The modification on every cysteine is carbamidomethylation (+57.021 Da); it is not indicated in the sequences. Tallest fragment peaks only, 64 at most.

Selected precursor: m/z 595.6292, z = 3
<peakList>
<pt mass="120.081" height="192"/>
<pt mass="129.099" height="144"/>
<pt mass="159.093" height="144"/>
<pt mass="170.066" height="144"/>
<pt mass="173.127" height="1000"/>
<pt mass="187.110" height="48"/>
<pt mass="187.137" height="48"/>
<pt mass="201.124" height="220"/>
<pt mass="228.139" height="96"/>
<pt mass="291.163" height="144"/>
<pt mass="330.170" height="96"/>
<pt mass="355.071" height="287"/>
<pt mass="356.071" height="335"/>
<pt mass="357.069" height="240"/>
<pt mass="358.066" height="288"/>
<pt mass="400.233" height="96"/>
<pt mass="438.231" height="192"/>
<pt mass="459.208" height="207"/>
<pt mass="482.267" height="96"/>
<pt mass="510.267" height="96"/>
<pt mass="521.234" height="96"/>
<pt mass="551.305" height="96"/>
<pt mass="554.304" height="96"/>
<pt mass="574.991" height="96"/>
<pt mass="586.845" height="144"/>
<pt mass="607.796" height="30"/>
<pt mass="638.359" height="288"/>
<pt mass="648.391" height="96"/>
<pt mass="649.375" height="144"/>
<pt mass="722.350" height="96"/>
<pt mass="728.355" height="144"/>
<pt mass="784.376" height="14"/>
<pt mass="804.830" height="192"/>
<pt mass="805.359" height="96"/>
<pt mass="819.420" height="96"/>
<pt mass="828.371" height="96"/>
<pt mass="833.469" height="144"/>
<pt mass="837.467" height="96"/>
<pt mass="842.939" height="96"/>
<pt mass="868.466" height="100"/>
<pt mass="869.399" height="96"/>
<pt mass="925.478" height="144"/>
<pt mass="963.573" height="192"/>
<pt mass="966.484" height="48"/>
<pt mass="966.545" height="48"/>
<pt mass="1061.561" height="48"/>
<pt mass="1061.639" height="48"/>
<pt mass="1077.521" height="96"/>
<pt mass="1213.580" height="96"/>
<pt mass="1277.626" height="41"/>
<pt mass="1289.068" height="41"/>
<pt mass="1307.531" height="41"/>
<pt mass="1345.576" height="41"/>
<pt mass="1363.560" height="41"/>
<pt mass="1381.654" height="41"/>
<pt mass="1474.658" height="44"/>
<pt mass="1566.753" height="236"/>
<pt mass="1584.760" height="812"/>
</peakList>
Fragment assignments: 120.081 [imm F], 173.127 [a2], 187.110 [y2-NH3], 201.124 [b2], 291.163 [y3], 330.170 [b3], 438.231 [y4], 459.208 [b4], 638.359 [y6], 728.355 [y13 2+], 784.376 [y14-NH3 2+], 925.478 [y9], 1213.580 [y11], 1566.753 [y14-H2O], 1584.760 [y14]
Sequence: SLEEICKESASIFSGK (0.99)
Modifications: only the fixed ones | Formula: C76H125N19O28S | Calculated monoisotopic mass: 1783.8662 Da | Error: -0.2 ppm | Bonds covered: 8 of 15 | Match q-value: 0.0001 | Observed mass: 1783.866 Da | Order taken from the database: S1-L2, C6-K7, E8-A10, S11-I12, S14-K16

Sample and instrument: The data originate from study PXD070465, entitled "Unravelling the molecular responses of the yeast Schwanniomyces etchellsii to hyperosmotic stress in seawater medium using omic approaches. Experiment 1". Conditions of this sample: organism: Schwanniomyces etchellsii; strain: CECT 11406; material: yeast cells. Proteolysis: trypsin. For these measurements the instrument was TripleTOF 6600+.